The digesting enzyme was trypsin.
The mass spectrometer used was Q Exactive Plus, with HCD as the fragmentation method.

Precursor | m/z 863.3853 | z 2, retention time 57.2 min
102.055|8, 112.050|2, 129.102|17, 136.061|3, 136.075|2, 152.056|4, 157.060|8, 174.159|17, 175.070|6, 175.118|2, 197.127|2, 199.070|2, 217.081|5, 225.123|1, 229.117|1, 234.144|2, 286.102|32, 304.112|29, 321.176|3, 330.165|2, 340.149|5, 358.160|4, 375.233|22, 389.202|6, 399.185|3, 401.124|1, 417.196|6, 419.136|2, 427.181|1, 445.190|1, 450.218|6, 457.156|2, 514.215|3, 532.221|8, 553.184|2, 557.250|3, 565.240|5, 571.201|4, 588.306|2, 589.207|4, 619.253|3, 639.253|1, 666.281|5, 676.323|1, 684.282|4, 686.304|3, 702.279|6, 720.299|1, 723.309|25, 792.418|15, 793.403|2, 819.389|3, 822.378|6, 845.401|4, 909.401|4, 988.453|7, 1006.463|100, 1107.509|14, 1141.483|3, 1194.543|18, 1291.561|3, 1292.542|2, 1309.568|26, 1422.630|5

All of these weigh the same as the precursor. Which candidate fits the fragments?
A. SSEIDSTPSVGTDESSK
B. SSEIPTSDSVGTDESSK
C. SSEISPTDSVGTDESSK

SSEIDSTPSVGTDESSK, candidate A. The b and y ions that match come to 17 for A, 12 for B and 12 for C.

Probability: 0.99
Labelled peaks: y2 (234.144); y3 (321.176); y4 (450.218); y5 (565.240); y7 (723.309); y8 (822.378); y9 (909.401); y10 (1006.463); y11 (1107.509); y12 (1194.543); y13 (1309.568); b2 (175.070); b3 (304.112); b4 (417.196); b5 (532.221); b6 (619.253); b7 (720.299); y1-H2O (129.102); y10-H2O (988.453); y13-H2O (1291.561); y13-NH3 (1292.542); b2-H2O (157.060); b3-H2O (286.102); b4-H2O (399.185); b5-H2O (514.215); a4 (389.202); internal SE-H2O (199.070); internal SE (217.081); internal ID (229.117); internal SEI (330.165); internal EID-H2O (340.149); internal EID (358.160); internal DESS (419.136); internal SEID (445.190); internal PSVGTD (557.250); immonium E (102.055)